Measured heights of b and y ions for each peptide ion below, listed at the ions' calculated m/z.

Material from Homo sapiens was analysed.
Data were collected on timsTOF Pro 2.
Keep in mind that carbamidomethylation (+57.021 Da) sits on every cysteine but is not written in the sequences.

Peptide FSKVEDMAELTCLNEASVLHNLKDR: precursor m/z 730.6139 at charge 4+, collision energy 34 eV
290.146 ... 106 y2
353.674 ... 205 b6^2
363.203 ... 336 b3
391.717 ... 917 y6^2
418.241 ... 287 y3
448.259 ... 336 y7^2
454.713 ... 516 b8^2
462.271 ... 254 b4
519.234 ... 188 b9^2
531.325 ... 426 y4
541.309 ... 360 y9^2
575.776 ... 82 b10^2
576.828 ... 802 y10^2
591.314 ... 295 b5
626.300 ... 197 b11^2
641.349 ... 434 y11^2
645.368 ... 360 y5
698.371 ... 999 y12^2
706.315 ... 229 b12^2
706.341 ... 508 b6
754.913 ... 287 y13^2
782.427 ... 180 y6
834.928 ... 975 y14^2
837.381 ... 557 b7
885.452 ... 229 y15^2
895.511 ... 262 y7
908.418 ... 82 b8
941.994 ... 82 y16^2
994.579 ... 115 y8
1006.515 ... 385 y17^2
1037.461 ... 410 b9
1081.611 ... 418 y9
1150.545 ... 221 b10
1152.648 ... 98 y10
1395.734 ... 82 y12
1508.818 ... 508 y13

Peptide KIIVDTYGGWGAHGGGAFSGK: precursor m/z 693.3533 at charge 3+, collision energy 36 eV
312.161 ... 153 y7^2
355.270 ... 599 b3
409.201 ... 247 y9^2
417.242 ... 411 b7^2
444.720 ... 129 y10^2
454.339 ... 329 b4
473.230 ... 599 y11^2
509.272 ... 635 y5
566.270 ... 482 y12^2
566.293 ... 435 y6
569.366 ... 635 b5
623.292 ... 376 y14^2
623.315 ... 470 y7
670.413 ... 129 b6
680.336 ... 540 y8
699.862 ... 494 b13^2
728.373 ... 118 b14^2
755.347 ... 999 y16^2
756.883 ... 141 b15^2
812.861 ... 447 y17^2
817.395 ... 270 y9
862.395 ... 576 y18^2
888.432 ... 623 y10
918.937 ... 470 y19^2
945.454 ... 165 y11
975.479 ... 752 y20^2
1131.533 ... 435 y12
1188.554 ... 141 y13
1245.576 ... 118 y14

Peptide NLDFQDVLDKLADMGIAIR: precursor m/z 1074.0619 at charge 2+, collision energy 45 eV
288.203 ... 999 y2
343.161 ... 714 b3
490.230 ... 690 b4
660.386 ... 238 y6
775.413 ... 595 y7
832.384 ... 238 b7
945.468 ... 523 b8
1087.629 ... 666 y10
1202.656 ... 714 y11
1315.740 ... 975 y12
1414.809 ... 619 y13
1487.738 ... 262 b13

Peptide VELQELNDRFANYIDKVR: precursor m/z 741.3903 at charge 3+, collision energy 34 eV
201.645 ... 129 y3^2
229.118 ... 289 b2
274.187 ... 107 y2
315.700 ... 65 y5^2
342.202 ... 452 b3
397.232 ... 253 y6^2
402.282 ... 387 y3
454.253 ... 213 y7^2
470.261 ... 387 b4
517.309 ... 404 y4
549.283 ... 73 b9^2
563.306 ... 65 y9^2
599.304 ... 154 b5
622.817 ... 146 b10^2
630.393 ... 328 y5
641.357 ... 241 y10^2
658.336 ... 154 b11^2
698.870 ... 272 y11^2
712.388 ... 171 b6
715.357 ... 202 b12^2
755.892 ... 283 y12^2
793.457 ... 241 y6
812.434 ... 508 y13^2
826.430 ... 70 b7
876.955 ... 999 y14^2
907.500 ... 112 y7
910.944 ... 149 b15^2
940.984 ... 741 y15^2
941.457 ... 222 b8
978.537 ... 107 y8
997.526 ... 946 y16^2
1062.048 ... 415 y17^2
1097.559 ... 28 b9
1125.605 ... 219 y9
1244.627 ... 67 b10
1281.706 ... 95 y10
1315.664 ... 28 b11
1429.707 ... 84 b12
1592.770 ... 76 b13